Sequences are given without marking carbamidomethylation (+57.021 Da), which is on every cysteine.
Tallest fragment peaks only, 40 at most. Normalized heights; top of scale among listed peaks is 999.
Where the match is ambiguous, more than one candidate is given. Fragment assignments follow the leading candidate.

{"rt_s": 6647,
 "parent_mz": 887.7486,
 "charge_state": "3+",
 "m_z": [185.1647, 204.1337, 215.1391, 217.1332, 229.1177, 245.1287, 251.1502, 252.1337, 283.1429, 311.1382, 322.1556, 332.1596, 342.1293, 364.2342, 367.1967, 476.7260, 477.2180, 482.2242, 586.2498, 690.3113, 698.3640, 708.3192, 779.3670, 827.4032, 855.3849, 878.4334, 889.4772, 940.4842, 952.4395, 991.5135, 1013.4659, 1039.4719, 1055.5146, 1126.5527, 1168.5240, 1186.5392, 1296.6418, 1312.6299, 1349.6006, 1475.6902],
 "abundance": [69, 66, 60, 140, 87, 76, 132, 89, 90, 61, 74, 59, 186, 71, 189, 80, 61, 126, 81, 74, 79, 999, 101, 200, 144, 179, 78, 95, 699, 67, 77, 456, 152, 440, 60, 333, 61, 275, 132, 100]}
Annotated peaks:
  204.1337 y2
  367.1967 y3
  482.2242 y4
  708.3192 y6
  855.3849 y7
  952.4395 y8
  476.7260 y8++
  1039.4719 y9
  1186.5392 y10
  1349.6006 y11
  251.1502 b2
  364.2342 b3
  698.3640 b6
  827.4032 b7
  940.4842 b8
  1055.5146 b9
  1126.5527 b10
  1312.6299 b11
  1475.6902 b12
  690.3113 y6-H2O
  1168.5240 y10-H2O
  217.1332 internal-PF-CO
  229.1177 internal-ID
  245.1287 internal-PF
  283.1429 internal-YF-CO
  311.1382 internal-YF
  332.1596 internal-FSP
  342.1293 internal-PED
  586.2498 internal-PFPED
Interpretation: IHIGNYEIDAWYFSPFPEDYGK, 99%
Modified residues: none; Elemental formula: C128H169N27O36; Theoretical neutral mass: 2660.2224 Da; Error: +0.6 ppm; Explained intensity: 86%; Bonds covered: 16 of 21; From protein: Histone acetyltransferase KAT8 (KAT8, Q9H7Z6); Position in protein: 182-203; Order not fixed by the main ion series: I1-H2, G4-Y6, P17-E18, G21-K22

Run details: Sample source (organism): Homo sapiens. Digestion: trypsin. Method used for fragmentation: HCD.